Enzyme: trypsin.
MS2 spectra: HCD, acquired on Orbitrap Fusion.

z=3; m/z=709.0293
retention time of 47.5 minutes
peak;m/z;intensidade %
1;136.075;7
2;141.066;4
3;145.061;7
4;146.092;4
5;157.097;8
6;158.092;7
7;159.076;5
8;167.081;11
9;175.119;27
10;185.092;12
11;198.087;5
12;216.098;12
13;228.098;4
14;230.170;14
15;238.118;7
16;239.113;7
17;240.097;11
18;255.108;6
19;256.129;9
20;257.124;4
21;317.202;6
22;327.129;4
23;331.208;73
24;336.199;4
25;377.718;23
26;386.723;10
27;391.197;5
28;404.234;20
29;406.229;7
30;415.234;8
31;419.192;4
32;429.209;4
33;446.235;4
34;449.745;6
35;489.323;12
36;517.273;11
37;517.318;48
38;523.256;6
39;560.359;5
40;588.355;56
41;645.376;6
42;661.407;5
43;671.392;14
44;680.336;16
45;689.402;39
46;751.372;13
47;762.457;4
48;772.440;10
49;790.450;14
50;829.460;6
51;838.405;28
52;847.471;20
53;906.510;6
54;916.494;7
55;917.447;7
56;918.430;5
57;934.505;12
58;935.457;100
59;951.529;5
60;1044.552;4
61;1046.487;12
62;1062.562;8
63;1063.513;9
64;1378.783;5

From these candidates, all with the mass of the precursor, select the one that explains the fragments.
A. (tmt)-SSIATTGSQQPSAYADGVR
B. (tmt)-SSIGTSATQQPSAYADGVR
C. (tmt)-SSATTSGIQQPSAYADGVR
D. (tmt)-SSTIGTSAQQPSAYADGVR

Option A, (tmt)-SSIATTGSQQPSAYADGVR. Matches among the b and y ions: 18 for A, 14 for B, 13 for C and 13 for D.

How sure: secure, 99%
Peak annotations:
ion	m/z
Y immonium	136.075
int(TG-H2O)	141.066
int(GS)	145.061
int(GV)	157.097
y1-NH3+	158.092
int(TG)	159.076
int(PS-H2O)	167.081
y1+	175.119
int(PS)	185.092
int(SQ-H2O)	198.087
int(SQ)	216.098
intact tag	230.170
int(PSA-H2O)	238.118
int(PSA)	256.129
int(QQ)	257.124
b1+	317.202
y3+	331.208
b2+	404.234
int(PSAY)	419.192
y4-NH3+	429.209
y4+	446.235
a3+	489.323
y5+	517.273
b3+	517.318
y10-H2O++	523.256
a4+	560.359
b4+	588.355
a5+	661.407
b5-H2O+	671.392
y6+	680.336
b5+	689.402
y7+	751.372
a6+	762.457
b6-H2O+	772.440
b6+	790.450
b7-H2O+	829.460
y8+	838.405
b7+	847.471
a8+	906.510
b8-H2O+	916.494
y9-H2O+	917.447
y9-NH3+	918.430
b8+	934.505
y9+	935.457
b9-H2O+	1044.552
y10-NH3+	1046.487
b9+	1062.562
y10+	1063.513